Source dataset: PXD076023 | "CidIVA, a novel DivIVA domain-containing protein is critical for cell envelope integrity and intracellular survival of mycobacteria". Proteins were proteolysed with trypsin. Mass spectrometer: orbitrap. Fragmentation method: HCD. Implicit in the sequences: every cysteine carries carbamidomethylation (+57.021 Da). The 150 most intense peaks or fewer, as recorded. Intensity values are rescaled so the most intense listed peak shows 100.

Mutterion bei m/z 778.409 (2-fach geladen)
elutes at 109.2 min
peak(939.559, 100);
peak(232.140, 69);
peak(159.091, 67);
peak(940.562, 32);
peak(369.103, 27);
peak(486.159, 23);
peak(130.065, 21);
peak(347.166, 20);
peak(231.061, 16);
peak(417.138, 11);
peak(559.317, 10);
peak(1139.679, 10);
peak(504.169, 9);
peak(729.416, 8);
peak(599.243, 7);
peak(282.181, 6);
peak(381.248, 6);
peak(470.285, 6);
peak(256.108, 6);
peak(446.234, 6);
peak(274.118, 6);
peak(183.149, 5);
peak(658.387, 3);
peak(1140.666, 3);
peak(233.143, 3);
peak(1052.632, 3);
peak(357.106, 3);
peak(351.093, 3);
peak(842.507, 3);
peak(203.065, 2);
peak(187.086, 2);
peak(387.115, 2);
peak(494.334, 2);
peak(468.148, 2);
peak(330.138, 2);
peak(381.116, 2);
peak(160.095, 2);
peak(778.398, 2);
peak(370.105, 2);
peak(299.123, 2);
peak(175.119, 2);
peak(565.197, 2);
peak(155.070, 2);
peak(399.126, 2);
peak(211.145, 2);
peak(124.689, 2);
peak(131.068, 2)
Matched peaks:
175.12  y1
232.14  y2
347.17  y3
446.23  y4
559.32  y5
658.39  y6
729.42  y7
842.51  y8
939.56  y9
470.29  y9^2
1052.63  y10
1139.68  y11
231.06  b2
417.14  b3
504.17  b4
330.14  y3-NH3
399.13  b3-H2O
486.16  b4-H2O
599.24  b5-H2O
203.07  a2
183.15  int. LP-CO
211.15  int. LP
256.11  int. WS-H2O
274.12  int. WS
282.18  int. PLA
381.25  int. PLAV
494.33  int. PLAVL
159.09  imm. W
160.10  imm. W+i
233.14  y2+i
940.56  y9+i
What it could be:
#1 DDWSLPLAVLVDGR, firm
PTMs: none
Monoisotopic mass: 1554.8042 Da
Intensity explained: 85%
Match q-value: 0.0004
Precursor neutral mass: 1554.803 Da
Order not fixed by the main ion series: none